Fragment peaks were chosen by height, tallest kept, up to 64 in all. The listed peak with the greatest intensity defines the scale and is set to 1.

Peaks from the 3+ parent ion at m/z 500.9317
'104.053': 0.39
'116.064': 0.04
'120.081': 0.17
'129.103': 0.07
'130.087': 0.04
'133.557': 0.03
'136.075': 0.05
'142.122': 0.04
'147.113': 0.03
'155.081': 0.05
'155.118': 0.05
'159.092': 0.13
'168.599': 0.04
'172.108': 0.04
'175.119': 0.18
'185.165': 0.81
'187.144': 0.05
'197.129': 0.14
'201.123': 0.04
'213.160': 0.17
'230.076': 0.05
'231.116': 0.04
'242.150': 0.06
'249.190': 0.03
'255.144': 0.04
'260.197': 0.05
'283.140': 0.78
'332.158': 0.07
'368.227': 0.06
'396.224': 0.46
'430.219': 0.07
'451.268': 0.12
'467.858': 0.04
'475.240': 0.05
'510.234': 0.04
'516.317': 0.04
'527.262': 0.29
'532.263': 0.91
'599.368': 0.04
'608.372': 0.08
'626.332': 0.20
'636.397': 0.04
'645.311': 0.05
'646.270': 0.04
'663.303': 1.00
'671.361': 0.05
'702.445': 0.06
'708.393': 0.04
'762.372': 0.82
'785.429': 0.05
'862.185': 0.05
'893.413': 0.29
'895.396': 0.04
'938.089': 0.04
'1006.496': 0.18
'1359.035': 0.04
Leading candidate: LVPGQLMVMGNWR (0.99)
Modified residues: none
Elemental formula: C67H109N19O16S2
Theoretical neutral mass: 1499.7741 Da
Mass error: -0.6 ppm
Explained intensity: 80%
Cleavages seen: 8 of 12
Protein: Trimethyllysine dioxygenase, mitochondrial (NEMVEDRAFT_v1g122521, A7SLB9)
Neutral mass: 1499.773 Da
Order not shown by the fragments: L1-V2, P3-Q5, N11-W12
Peak annotations:
mz,ion
175.119,y1
475.240,y3
532.263,y4
663.303,y5
332.158,y5^2
762.372,y6
893.413,y7
1006.496,y8
213.160,b2
608.372,b6
185.165,a2
155.081,internal-PG
197.129,internal-VP
231.116,internal-MV
242.150,internal-QL
283.140,internal-PGQ
396.224,internal-PGQL
527.262,internal-PGQLM
626.332,internal-PGQLMV
104.053,imm. M
159.092,imm. W

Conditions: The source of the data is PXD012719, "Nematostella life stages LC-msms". The biological source of the sample is Nematostella vectensis. Cleavage enzyme: trypsin. The spectra were recorded on Q Exactive. Fragment m/z values are singly charged equivalents where a charge could be assigned, and as recorded otherwise.